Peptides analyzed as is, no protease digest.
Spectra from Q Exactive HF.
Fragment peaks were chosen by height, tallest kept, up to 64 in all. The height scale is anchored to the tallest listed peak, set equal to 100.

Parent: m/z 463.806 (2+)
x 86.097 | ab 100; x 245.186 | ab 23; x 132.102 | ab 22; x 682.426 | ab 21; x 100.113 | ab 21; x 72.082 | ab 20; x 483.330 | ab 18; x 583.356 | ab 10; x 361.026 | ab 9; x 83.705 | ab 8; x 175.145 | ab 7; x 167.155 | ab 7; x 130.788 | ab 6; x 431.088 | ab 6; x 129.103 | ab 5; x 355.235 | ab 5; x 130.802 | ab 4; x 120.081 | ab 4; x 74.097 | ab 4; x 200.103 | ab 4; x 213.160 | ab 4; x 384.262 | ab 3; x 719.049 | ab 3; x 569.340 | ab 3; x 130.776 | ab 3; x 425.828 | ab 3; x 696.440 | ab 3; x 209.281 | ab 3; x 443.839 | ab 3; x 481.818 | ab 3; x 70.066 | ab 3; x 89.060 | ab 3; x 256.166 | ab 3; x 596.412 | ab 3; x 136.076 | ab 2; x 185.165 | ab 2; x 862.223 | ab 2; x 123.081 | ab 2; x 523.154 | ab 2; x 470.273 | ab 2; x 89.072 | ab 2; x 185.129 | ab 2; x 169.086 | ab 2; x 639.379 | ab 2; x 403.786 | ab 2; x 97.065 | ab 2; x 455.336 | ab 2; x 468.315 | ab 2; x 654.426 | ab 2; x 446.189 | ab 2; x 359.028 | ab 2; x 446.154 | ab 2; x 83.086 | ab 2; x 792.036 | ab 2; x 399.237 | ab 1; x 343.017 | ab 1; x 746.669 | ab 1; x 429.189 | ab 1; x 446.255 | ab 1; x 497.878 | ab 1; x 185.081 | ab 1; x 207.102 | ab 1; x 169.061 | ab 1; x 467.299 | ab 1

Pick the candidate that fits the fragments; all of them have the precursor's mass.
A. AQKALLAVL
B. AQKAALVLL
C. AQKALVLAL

The answer is B.

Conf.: 99%
Interpreted peaks:
  72.082 immonium V
  86.097 immonium L/I
  132.102 y1
  185.129 AL internal
  185.165 LV-28 internal
  200.103 b2
  213.160 LV internal
  245.186 y2
  256.166 AAL internal
  355.235 AALV internal
  384.262 KAAL internal
  399.237 b4
  470.273 b5
  583.356 b6
  654.426 a7
  682.426 b7